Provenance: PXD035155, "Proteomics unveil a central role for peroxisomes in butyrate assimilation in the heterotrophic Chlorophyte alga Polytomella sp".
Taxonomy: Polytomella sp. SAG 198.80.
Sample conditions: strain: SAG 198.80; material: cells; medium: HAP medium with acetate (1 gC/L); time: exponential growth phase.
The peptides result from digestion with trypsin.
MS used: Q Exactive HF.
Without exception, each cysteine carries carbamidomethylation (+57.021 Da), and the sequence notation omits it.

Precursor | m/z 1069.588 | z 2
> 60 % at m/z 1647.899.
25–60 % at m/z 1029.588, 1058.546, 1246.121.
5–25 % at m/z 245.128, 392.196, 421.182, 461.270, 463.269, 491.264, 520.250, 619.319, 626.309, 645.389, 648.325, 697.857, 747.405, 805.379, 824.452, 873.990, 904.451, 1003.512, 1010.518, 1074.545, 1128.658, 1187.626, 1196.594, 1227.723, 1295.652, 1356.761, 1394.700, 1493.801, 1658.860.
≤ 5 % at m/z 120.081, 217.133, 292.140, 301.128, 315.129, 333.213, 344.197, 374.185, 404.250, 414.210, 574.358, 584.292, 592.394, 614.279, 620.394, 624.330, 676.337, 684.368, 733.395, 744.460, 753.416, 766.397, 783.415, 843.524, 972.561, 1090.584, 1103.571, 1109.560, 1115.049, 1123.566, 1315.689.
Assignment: FPFVPGHEVVGEVVAIGASVK (prob. 0.99)
Chemical formula: C101H156N24O27
Intensity explained: 60%
Bond coverage: 15 of 20
Precursor neutral mass: 2137.161 Da
Peak labels: 120.081 = immonium F, 217.133 = a2, 245.128 = b2, 292.140 = int. PGH, 333.213 = y3, 344.197 = int. PFV, 374.185 = b3-H2O, 392.196 = b3, 404.250 = y4, 421.182 = int. PGHE, 461.270 = y5, 463.269 = a4, 491.264 = b4, 520.250 = int. PGHEV, 574.358 = y6, 619.319 = int. PGHEVV, 645.389 = y7, 648.325 = b12^2, 697.857 = b13^2, 744.460 = y8, 824.452 = y17^2, 843.524 = y9, 873.990 = y18^2, 972.561 = y10, 1010.518 = b9, 1029.588 = y11, 1109.560 = b10, 1128.658 = y12, 1227.723 = y13, 1295.652 = b12, 1356.761 = y14, 1394.700 = b13, 1647.899 = y17